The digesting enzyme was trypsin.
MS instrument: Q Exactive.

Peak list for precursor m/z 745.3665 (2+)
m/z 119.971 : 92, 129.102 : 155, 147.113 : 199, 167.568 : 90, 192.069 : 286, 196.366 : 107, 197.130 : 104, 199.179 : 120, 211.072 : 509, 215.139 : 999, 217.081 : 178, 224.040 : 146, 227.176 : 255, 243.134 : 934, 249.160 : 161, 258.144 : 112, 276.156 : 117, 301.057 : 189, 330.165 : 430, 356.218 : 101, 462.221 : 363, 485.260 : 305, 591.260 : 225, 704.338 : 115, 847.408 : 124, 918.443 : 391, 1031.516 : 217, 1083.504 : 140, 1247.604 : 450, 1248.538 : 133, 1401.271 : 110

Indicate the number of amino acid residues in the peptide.
13 residues.

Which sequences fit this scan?
IESEIAE[Methyl]LEGEEK (confidence 90%)

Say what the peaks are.
a(2)+ = 215.139, b(2)+ = 243.134, y(11)+ = 1247.604, b(3)+ = 330.165, y(8)+ = 918.443, y(4)+ = 462.221, y(5)+ = 591.260, y(9)+ = 1031.516, y(1)+ = 147.113, ES internal = 217.081, y(1)-H2O+ = 129.102, y(7)+ = 847.408, y(2)+ = 276.156, y(6)+ = 704.338, y(2)-H2O+ = 258.144

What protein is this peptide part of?
Ribosome-binding ATPase YchF (ychF, P37518), residues 243 to 255.

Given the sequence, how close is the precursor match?
Error -0.7 ppm vs. calculated m/z 745.3670.

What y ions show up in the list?
y1, y2, y4, y5, y6, y7, y8, y9 and y11.